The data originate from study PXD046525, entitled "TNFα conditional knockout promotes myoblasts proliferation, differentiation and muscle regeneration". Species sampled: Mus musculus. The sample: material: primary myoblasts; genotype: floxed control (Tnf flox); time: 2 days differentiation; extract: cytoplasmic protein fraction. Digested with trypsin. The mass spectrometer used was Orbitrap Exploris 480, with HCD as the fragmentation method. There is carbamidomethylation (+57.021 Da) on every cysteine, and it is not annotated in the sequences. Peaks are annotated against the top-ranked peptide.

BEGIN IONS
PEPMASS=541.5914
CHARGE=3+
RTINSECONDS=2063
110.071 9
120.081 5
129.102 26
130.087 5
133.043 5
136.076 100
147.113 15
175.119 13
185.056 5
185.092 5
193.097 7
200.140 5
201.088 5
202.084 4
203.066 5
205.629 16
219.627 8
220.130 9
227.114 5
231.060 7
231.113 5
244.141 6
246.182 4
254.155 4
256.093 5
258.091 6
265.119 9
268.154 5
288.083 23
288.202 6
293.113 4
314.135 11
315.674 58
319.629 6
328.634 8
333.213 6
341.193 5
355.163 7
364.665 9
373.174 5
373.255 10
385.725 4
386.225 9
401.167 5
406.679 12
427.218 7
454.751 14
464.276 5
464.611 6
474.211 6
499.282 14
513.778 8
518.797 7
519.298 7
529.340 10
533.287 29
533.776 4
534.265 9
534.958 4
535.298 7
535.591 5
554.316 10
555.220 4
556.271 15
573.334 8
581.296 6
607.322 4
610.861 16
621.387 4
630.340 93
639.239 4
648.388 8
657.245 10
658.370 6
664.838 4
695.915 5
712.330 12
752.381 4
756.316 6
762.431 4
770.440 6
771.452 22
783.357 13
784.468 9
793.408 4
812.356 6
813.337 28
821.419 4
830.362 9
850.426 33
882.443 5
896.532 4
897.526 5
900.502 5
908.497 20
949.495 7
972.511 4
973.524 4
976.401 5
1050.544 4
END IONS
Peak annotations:
m/z 175.119: y1 +R
m/z 373.255: y3 +VV
m/z 533.287: y4 +C
m/z 630.340: y5 +P
m/z 315.674: y5++
m/z 793.408: y6 +Y
m/z 850.426: y7 +G
m/z 949.495: y8 +V
m/z 1050.544: y9 +T
m/z 830.362: b7
m/z 657.245: b5-NH3
m/z 328.634: b5-H2O++
m/z 756.316: b6-NH3
m/z 812.356: b7-H2O
m/z 813.337: b7-NH3
m/z 406.679: b7-H2O++
m/z 976.401: b8-NH3
m/z 535.591: prec-H2O+++
m/z 258.091: int(PC)
m/z 110.071: imm(H)
m/z 120.081: imm(F)
m/z 133.043: imm(C(cam))
m/z 136.076: imm(Y)
Sequence: QFCHTVGYPCVVR - confident, 99%
Modifications: only the fixed ones; Theoretical neutral mass: 1621.7494 Da; Mass error: +1.9 ppm; Share of listed intensity explained: 44%; Cleavages seen: 8 of 12; Observed mass: 1621.752 Da; Residues the ladder does not order: Q1-H4